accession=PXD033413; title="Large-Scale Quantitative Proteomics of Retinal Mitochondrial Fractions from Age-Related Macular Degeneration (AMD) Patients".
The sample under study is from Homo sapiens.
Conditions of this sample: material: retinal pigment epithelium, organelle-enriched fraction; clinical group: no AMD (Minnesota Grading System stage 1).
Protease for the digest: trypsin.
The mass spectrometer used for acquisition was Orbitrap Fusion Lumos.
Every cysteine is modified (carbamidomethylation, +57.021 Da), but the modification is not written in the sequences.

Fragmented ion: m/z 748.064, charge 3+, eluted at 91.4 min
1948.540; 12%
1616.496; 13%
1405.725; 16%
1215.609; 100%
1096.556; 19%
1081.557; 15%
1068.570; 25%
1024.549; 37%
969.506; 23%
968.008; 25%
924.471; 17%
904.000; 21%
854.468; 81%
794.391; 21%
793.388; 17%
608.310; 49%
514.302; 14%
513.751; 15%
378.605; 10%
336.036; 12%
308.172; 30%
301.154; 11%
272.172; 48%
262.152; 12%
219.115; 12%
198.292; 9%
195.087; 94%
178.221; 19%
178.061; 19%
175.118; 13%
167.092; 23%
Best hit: GHLESSLLSHLVDPKDLEPR
Conf.: 99%
Other possibilities: -
Mods: none
Chemical formula: C98H160N28O32
Bond coverage: 11 of 19
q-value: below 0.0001
Protein match: Galactosylgalactosylxylosylprotein 3-beta-glucuronosyltransferase 3 (B3GAT3, O94766)
Protein's organism: Homo sapiens
Interpreted peaks:
ion	m/z
y_1	175.118
y_2	272.172
y_4	514.302
y_7	854.468
y_8	969.506
y_9	1068.570
y_12	1405.725
y_17^2	968.008
y_18^2	1024.549
b_2	195.087
b_3	308.172
b_4^2	219.115
b_9	924.471
a_2	167.092